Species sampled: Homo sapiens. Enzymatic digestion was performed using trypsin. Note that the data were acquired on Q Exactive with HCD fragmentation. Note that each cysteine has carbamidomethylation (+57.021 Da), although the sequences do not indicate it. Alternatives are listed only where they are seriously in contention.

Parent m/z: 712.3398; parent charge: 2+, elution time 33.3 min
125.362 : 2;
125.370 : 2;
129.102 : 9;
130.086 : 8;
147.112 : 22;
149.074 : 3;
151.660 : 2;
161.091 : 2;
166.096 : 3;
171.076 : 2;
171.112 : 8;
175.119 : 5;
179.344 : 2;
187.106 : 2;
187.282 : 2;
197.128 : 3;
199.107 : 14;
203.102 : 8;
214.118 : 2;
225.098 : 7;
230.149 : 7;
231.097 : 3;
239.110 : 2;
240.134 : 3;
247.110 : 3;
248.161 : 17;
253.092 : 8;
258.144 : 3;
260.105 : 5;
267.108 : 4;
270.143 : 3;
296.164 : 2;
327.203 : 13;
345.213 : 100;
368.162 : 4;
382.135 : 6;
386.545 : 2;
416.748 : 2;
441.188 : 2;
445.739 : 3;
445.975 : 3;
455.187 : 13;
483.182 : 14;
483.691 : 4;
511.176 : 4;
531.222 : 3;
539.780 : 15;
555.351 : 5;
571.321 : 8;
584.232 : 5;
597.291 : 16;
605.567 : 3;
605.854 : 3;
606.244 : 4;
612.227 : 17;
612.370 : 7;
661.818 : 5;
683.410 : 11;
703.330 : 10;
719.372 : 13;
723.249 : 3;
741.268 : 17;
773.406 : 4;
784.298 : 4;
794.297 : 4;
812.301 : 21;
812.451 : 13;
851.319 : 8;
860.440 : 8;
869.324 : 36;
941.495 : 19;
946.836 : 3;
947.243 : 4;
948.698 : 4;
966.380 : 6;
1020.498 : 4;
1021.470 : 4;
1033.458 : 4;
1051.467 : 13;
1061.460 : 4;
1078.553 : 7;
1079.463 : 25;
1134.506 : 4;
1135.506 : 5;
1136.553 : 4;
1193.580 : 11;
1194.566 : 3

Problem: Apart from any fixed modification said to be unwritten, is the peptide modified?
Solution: No, none to report.

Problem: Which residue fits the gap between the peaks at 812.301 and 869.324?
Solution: Observed 57.023, residue mass 57.021, matched to glycine (G).

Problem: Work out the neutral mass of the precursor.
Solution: The value is 1422.665 Da, the product of (m/z − 1.00728) and 2.

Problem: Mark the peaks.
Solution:
mz,ion
147.112,y1 +K
248.161,y2 +T
345.213,y3 +P
555.351,y5 +PL
612.370,y6 +G
683.410,y7 +A
812.451,y8 +E
941.495,y9 +E
1078.553,y10 +H
539.780,y10++
1193.580,y11 +D
597.291,y11++
661.818,y12++ +E
231.097,b2 +TE
483.182,b4 +DH
612.227,b5 +E
741.268,b6 +E
812.301,b7 +A
869.324,b8 +G
966.380,b9 +P
483.691,b9++
1079.463,b10 +L
129.102,y1-H2O
130.086,y1-NH3
230.149,y2-H2O
327.203,y3-H2O
723.249,b6-H2O
794.297,b7-H2O
851.319,b8-H2O
1061.460,b10-H2O
203.102,a2
455.187,a4
584.232,a5
1051.467,a10
703.330,p-H2O++
171.112,internal PT-CO
199.107,internal PT
225.098,internal DH-CO
253.092,internal DH
267.108,internal HE
382.135,internal EDH
511.176,internal EDHE

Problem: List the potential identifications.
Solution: TEDHEEAGPLPTK (prob. 0.99)

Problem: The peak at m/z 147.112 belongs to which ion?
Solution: Peak m/z 147.112 -> y1: the last residue (K), charge 1+.